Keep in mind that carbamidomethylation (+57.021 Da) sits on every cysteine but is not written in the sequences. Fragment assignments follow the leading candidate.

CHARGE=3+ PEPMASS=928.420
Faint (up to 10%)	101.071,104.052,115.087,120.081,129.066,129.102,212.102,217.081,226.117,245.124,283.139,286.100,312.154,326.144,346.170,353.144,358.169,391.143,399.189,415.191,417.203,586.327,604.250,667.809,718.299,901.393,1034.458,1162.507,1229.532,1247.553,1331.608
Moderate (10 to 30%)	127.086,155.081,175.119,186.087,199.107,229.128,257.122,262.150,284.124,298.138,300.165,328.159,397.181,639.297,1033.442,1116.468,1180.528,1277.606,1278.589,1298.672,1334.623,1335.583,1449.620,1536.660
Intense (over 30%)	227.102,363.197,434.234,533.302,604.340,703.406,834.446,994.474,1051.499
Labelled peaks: y4 at 434.234, y6 at 604.340, y7 at 703.406, y10 at 1051.499, y5 at 533.302, internal PE at 227.102, y8 at 834.446, y3 at 363.197, y9 at 994.474, y1 at 175.119, internal GP at 155.081, y2 at 262.150, y12 at 1277.606, internal GPE at 284.124, b5 at 328.159, b3 at 186.087, b4 at 257.122, internal PE-CO at 199.107, y12++ at 639.297, y11 at 1180.528, a4 at 229.128, a5 at 300.165, internal GP-CO at 127.086, b13-H2O at 1116.468, b16 at 1449.620, b6-H2O at 397.181, b12 at 1033.442, y15 at 1536.660, y13++ at 667.809, b2 at 129.066, immonium M at 104.052, a2 at 101.071, y2-NH3 at 245.124, b14 at 1247.553, y10-NH3 at 1034.458, b9 at 718.299, b6 at 415.191, y6-H2O at 586.327, y4-NH3 at 417.203, internal TD at 217.081, y3-NH3 at 346.170, internal CMV at 391.143
Leading candidate: GAGAASSTDSLDTLSN[Deamidated]GPEGCMVAVATSR
Assignment confidence: firm
PTMs: deamidation on N16; Share of listed intensity explained: 84%; Protein match: Neurofilament heavy polypeptide (NEFH, P12036); Residues: 67-95; Residues whose order the peaks leave open: G1-A2, S7-D9, S10-D12, T13-L14, S15-N16

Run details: Material from Homo sapiens was analysed. Conditions of this sample: run type: fraction series; material: post-mortem brain tissue; clinical group: dementia; fraction: ERLIC fraction 14. The enzyme used for digestion was trypsin. Fragmentation technique: HCD.